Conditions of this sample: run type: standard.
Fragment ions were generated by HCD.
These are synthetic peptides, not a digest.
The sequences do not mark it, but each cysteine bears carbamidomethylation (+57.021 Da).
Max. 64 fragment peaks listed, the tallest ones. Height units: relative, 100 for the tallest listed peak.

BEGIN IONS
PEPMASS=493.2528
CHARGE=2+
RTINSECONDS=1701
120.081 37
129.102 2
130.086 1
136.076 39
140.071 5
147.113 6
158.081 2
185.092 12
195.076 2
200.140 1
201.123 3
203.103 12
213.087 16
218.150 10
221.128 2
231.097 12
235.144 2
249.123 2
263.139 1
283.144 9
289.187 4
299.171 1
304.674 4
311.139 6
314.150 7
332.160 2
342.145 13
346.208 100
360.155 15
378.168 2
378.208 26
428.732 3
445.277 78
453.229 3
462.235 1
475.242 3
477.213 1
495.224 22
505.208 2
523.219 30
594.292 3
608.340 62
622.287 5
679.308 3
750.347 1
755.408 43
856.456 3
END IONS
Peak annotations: y(1) 147.11, y(2) 218.15, y(3) 289.19, y(4) 346.21, y(5) 445.28, y(6) 608.34, y(6) 2+ 304.67, y(7) 755.41, y(7) 2+ 378.21, y(8) 856.46, y(8) 2+ 428.73, b(2) 231.10, b(3) 378.17, y(1)-H2O 129.10, y(1)-NH3 130.09, y(2)-H2O 200.14, y(2)-NH3 201.12, b(2)-H2O 213.09, b(3)-H2O 360.16, b(4)-H2O 523.22, b(5)-H2O 622.29, b(6)-H2O 679.31, b(7)-H2O 750.35, a(2) 203.10, internal TF-CO 221.13, internal YV-CO 235.14, internal TF 249.12, internal YV 263.14, internal FY-CO 283.14, internal VGAA 299.17, internal FY 311.14, imm F 120.08, imm Y 136.08
Candidate: ETFYVGAAK - 0.99
Modifications: none | Molecular formula: C46H68N10O14 | Calculated monoisotopic mass: 984.4916 Da | Precursor error: -0.6 ppm | Intensity explained: 87% | Cleavages seen: 8 of 8 | Neutral mass: 984.491 Da